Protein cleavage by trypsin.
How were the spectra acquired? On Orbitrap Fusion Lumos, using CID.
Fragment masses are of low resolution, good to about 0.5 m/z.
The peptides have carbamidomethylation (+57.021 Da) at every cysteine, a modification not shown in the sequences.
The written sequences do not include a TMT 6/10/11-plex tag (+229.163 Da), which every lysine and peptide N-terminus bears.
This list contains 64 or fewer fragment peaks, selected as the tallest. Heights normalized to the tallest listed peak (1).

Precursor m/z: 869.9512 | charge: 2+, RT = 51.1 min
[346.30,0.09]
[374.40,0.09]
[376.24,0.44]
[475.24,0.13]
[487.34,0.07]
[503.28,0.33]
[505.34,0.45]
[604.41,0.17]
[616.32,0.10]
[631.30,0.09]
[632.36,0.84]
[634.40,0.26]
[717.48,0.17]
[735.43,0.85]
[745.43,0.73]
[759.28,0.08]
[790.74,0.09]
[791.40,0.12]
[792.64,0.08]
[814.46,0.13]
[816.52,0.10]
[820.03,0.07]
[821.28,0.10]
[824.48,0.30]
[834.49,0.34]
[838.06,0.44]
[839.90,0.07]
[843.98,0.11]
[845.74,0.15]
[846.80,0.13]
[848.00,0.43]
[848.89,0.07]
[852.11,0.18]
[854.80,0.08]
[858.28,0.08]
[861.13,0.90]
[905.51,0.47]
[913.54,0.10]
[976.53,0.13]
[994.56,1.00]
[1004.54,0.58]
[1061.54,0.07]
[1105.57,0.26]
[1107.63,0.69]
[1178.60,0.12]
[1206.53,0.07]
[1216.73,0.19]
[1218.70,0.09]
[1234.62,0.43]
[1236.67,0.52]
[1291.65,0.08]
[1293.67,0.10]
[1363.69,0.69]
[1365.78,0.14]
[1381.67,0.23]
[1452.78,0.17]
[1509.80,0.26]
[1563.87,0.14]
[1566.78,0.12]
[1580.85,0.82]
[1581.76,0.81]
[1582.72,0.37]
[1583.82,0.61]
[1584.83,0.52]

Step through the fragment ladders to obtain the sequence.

Precursor m/z 869.9512, charge 2+, neutral mass 1737.888 Da.

We read the y series from the C-terminus, starting from water plus a proton (19.018):
y1 376.24: +357.22 = K(+229.16)
y2 505.34: +129.10 = E
y3 634.40: +129.06 = E
y4 735.43: +101.03 = T
y5 834.49: +99.06 = V
y6 994.56: +160.07 = C(+57.02)
y7 1107.63: +113.07 = L/I
y8 1236.67: +129.04 = E
y9 1365.78: +129.11 = E
y10 1452.78: +87.00 = S
From the final y ion to the whole peptide (MH+): 286.12 = G with the terminal +229.16

From a start of one proton (1.007), the b ions read from the N-terminal end:
b2 374.40: +373.39 = maybe G + S, after taking off the terminal +229.16; order not shown
b3 503.28: +128.88 = E
b4 632.36: +129.08 = E
b5 745.43: +113.07 = L/I
b6 905.51: +160.08 = C(+57.02)
b7 1004.54: +99.03 = V
b8 1105.57: +101.03 = T
b9 1234.62: +129.05 = E
b10 1363.69: +129.07 = E
Mass difference, last b ion to MH+ minus H2O: 357.19 = K(+229.16)

The matching peptide is GSEEICVTEEK; 1737.886 Da is its calculated mass. The ladders do not distinguish L from I.

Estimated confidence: high, 99%
Ions assigned: 376.24: y1, 505.34: y2, 634.40: y3, 735.43: y4, 834.49: y5, 994.56: y6, 1107.63: y7, 1236.67: y8, 1365.78: y9, 1452.78: y10, 374.40: b2, 503.28: b3, 632.36: b4, 745.43: b5, 905.51: b6, 1004.54: b7, 1105.57: b8, 1234.62: b9, 1363.69: b10, 487.34: y2-H2O, 616.32: y3-H2O, 816.52: y5-H2O, 1218.70: y8-H2O, 346.30: a2, 475.24: a3, 604.41: a4, 1206.53: a9, 717.48: y4-H2O or a5, 976.53: y6-H2O or a7, 861.13: parent-H2O++